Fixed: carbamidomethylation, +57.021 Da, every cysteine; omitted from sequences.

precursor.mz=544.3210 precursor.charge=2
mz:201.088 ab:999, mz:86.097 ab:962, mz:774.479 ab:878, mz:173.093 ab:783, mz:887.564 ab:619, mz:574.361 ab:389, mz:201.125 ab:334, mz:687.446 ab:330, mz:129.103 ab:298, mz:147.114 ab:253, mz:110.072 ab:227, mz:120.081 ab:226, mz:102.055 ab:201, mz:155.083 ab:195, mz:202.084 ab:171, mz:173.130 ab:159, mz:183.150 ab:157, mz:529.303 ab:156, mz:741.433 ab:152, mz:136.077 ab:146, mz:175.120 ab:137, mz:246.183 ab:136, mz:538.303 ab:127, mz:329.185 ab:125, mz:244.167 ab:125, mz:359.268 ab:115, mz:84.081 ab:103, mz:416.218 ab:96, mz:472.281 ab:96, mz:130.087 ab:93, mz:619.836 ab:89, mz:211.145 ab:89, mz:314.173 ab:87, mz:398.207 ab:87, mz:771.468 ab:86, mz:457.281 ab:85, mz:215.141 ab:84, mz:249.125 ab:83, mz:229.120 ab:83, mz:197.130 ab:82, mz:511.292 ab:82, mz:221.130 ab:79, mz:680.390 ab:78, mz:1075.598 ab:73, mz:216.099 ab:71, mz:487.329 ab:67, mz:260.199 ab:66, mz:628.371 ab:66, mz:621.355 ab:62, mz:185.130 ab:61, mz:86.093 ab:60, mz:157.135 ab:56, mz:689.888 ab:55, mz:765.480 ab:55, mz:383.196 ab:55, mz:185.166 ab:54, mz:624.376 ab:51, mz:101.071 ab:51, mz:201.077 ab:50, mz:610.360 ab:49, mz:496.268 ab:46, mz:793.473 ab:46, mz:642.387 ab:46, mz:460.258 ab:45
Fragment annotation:
  201.09 b2
  86.10 imm(L/I)
  774.48 y7
  173.09 a2
  887.56 y8
  574.36 y5
  201.13 int LS
  687.45 y6
  129.10 y1-H2O
  147.11 y1
  102.06 imm(E)
  173.13 int LS-CO
  246.18 y2
  329.19 int LSQ
  359.27 y3
  84.08 imm(K-NH3)
  416.22 int SLSQ
  130.09 y1-NH3
  314.17 b3
  216.10 int SQ
  487.33 y4
  383.20 b4-H2O
  101.07 imm(Q)
Assignment: AELSLSQIVK, probability 99%
Formula: C48H86N12O16 | Monoisotopic mass: 1086.6285 Da | Error: -0.9 ppm | Share of listed intensity explained: 65% | Backbone bonds with an ion: 8 of 9 | Observed mass: 1086.627 Da | Residues the ladder does not order: A1-E2

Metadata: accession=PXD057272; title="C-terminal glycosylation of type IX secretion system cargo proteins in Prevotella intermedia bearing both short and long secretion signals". The sample was sourced from Prevotella intermedia ATCC 25611 = DSM 20706. Conditions of this sample: strain: ATCC 25611; medium: brain-heart infusion and tryptic soy broth with hemin, vitamin K and cysteine; time: 24 h growth. Digested with trypsin. Mass spectrometer used: Orbitrap Fusion Lumos.